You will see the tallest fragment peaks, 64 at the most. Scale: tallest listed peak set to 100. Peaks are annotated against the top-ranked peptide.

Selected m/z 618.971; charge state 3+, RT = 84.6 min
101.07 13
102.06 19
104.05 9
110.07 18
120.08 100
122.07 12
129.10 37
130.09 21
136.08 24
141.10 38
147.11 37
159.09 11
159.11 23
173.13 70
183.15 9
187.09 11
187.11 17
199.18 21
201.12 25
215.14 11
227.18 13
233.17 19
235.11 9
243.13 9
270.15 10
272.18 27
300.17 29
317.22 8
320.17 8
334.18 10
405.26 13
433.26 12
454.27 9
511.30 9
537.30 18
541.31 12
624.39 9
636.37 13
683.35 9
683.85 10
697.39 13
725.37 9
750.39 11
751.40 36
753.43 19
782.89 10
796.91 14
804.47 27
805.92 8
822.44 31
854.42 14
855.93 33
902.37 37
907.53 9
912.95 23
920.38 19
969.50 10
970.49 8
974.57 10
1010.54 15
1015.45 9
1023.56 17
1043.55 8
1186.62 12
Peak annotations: a1 at 102.06; imm M at 104.05; imm F at 120.08; y1-H2O at 129.10; y1-NH3 at 130.09; y1 at 147.11; y4-NH3²⁺ at 187.11; VFS internal at 334.18; y5 at 537.30; y6 at 636.37; y7 at 751.40; y14-NH3²⁺ at 782.89; y8 at 822.44; y16-H2O²⁺ at 854.42; b8-H2O at 902.37; b8 at 920.38; b9-H2O at 1015.45
Leading candidate: EGSERMTELADVFSGVK
Confidence: 90%
Formula: C78H127N21O29S; Theoretical neutral mass: 1853.8829 Da; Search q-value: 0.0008; Observed mass: 1853.891 Da

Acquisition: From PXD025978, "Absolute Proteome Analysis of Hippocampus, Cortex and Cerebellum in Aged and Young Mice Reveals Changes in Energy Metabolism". Taxon: Mus musculus. Conditions of this sample: strain: C57BL/10J; extract: SDS lysate, MED FASP LysC and trypsin digest. The sample was digested using trypsin. Instrument: Q Exactive HF; fragmentation: HCD.